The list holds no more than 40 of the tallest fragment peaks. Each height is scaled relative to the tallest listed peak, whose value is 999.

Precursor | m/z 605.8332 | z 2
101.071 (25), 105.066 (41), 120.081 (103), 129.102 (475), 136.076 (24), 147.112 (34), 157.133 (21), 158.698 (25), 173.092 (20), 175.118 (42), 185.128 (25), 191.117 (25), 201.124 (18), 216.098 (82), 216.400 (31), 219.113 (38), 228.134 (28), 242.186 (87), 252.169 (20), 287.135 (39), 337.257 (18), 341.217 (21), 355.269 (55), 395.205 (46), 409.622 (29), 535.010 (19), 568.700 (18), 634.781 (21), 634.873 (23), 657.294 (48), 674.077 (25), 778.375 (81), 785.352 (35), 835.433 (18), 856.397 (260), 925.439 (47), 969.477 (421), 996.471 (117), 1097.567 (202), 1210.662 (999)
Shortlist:
1. LKLAQFDYGR - 0.99
Chemical formula: C56H87N15O15
Bonds covered: 7 of 9
Order not shown by the fragments: F6-D7, Y8-G9
Fragment assignments:
101.071 25 imm(Q)
105.066 41 ?
120.081 103 imm(F)
129.102 475 ?
136.076 24 imm(Y)
147.112 34 ?
157.133 21 ?
158.698 25 ?
173.092 20 ?
175.118 42 y1
185.128 25 ?
191.117 25 ?
201.124 18 ?
216.098 82 ?
216.400 31 ?
219.113 38 ?
228.134 28 ?
242.186 87 b2
252.169 20 ?
287.135 39 ?
337.257 18 b3-H2O
341.217 21 ?
355.269 55 b3
395.205 46 y3
409.622 29 ?
535.010 19 ?
568.700 18 ?
634.781 21 ?
634.873 23 ?
657.294 48 y5
674.077 25 ?
778.375 81 ?
785.352 35 y6
835.433 18 ?
856.397 260 y7
925.439 47 ?
969.477 421 y8
996.471 117 ?
1097.567 202 y9
1210.662 999 ?

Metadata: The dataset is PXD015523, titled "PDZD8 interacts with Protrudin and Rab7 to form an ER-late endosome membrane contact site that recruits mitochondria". Species sampled: Homo sapiens. The sample: strain: HCT116; material: cells; treatment: DSP crosslinking; extract: immunoprecipitation, on-bead tryptic digest. Proteins were cut into peptides with trypsin. These spectra were measured on Q Exactive Plus. Where isotope peaks gave a fragment's charge, it was converted to its singly charged m/z.